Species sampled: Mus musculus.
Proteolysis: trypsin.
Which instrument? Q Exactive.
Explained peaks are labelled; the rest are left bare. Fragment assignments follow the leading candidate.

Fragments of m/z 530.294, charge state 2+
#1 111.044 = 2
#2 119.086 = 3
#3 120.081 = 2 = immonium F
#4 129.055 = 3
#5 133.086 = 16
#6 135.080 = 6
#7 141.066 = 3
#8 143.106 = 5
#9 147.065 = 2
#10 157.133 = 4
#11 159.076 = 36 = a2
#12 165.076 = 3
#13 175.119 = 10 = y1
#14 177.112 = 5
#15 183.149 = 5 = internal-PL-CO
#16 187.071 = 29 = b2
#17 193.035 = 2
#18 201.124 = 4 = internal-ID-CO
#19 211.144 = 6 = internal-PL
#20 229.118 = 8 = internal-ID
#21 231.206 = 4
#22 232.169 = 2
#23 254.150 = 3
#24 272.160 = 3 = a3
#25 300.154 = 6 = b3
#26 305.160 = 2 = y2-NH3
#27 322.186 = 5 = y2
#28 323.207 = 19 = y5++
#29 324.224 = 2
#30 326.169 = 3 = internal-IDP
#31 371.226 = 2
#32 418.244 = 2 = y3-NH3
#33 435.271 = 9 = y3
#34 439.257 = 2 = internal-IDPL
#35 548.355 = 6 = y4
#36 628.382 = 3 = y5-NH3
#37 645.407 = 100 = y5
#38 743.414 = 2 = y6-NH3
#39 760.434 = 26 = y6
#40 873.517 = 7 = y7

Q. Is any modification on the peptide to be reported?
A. None to report.

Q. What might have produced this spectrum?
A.
  DAIDPLLFR (confidence 99%)